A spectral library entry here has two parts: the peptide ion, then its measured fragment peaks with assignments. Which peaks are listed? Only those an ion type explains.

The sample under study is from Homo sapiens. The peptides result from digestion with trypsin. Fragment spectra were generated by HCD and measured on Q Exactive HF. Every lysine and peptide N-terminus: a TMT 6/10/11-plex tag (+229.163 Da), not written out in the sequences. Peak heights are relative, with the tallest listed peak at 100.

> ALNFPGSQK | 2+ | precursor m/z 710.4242
ion 228.1352: 3 internal LN
ion 230.1709: 92 whole tag
ion 273.2130: 19 a1
ion 301.2082: 44 b1
ion 373.2256: 4 y5 2+
ion 376.2764: 23 y1
ion 386.2978: 10 a2
ion 414.2925: 24 b2
ion 500.3416: 4 a3
ion 504.3368: 8 y2
ion 528.3359: 69 b3
ion 591.3688: 8 y3
ion 647.4102: 27 a4
ion 675.4055: 38 b4
ion 701.4205: 3 prec-H2O 2+
ion 701.9113: 23 prec-NH3 2+
ion 727.4358: 3 y5-H2O
ion 745.4423: 100 y5
ion 892.5120: 19 y6
ion 916.5110: 3 b7
ion 1006.5601: 13 y7
ion 1044.5692: 4 b8
ion 1119.6384: 11 y8
Conf.: almost certain

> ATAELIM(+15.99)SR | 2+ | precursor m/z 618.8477
ion 112.0882: 2 Imm-R-NH3
ion 158.0930: 3 y1-NH3
ion 175.1198: 7 y1
ion 230.1712: 11 whole tag
ion 245.1255: 4 y2-NH3
ion 262.1522: 3 y2
ion 273.2136: 4 a1
ion 301.2084: 4 b1
ion 402.2568: 3 b2
ion 473.2943: 2 b3
ion 571.3580: 3 y5-CH4SO
ion 574.3423: 1 a4
ion 586.8481: 100 prec-CH4SO 2+
ion 602.3379: 11 b4
ion 609.8416: 1 prec-H2O 2+
ion 687.4250: 2 a5
ion 715.4214: 12 b5
ion 771.4379: 2 y7-CH4SO
ion 800.5109: 6 a6
ion 828.5078: 6 b6
ion 872.4857: 4 y8-CH4SO
ion 911.5477: 2 b7-CH4SO
Conf.: almost certain

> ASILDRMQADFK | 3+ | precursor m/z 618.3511
ion 101.0715: 11 Imm-Q
ion 120.0812: 25 Imm-F
ion 230.1703: 100 whole tag
ion 273.2123: 11 a1
ion 376.2763: 28 y1
ion 388.2397: 11 b2
ion 501.3218: 10 b3
ion 523.3442: 28 y2
ion 562.8076: 10 y7 2+
ion 614.4061: 12 b4
ion 638.3714: 11 y3
ion 665.8524: 24 b10 2+
ion 709.4116: 9 y4
ion 729.4324: 11 b5
ion 868.5090: 12 b6-NH3
Conf.: almost certain

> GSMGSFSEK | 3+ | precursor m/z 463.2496
ion 102.0558: 5 Imm-E
ion 104.0537: 5 Imm-M
ion 120.0815: 100 Imm-F
ion 230.1711: 60 whole tag
ion 374.2245: 13 b2
ion 376.2771: 53 y1
ion 477.2708: 6 a3
ion 487.3094: 8 y2-H2O
ion 505.2669: 14 b3
ion 505.3207: 24 y2
ion 562.2877: 26 b4
ion 574.3429: 5 y3-H2O
ion 592.3529: 33 y3
ion 621.3253: 22 a5
ion 631.3090: 20 b5-H2O
ion 649.3209: 29 b5
Conf.: almost certain

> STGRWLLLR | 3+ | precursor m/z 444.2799
ion 112.0877: 24 Imm-R-NH3
ion 158.0928: 18 y1-NH3
ion 159.0922: 59 Imm-W
ion 175.1198: 100 y1
ion 230.1710: 72 whole tag
ion 288.2042: 16 y2
ion 316.1907: 27 b4 2+
ion 317.2034: 18 b1
ion 401.2887: 46 y3
ion 418.2515: 14 b2
ion 465.7735: 38 b6 2+
ion 475.2736: 17 b3
ion 514.3735: 32 y4
ion 522.3156: 40 b7 2+
ion 614.3478: 37 b4-NH3
ion 700.4539: 36 y5
Conf.: almost certain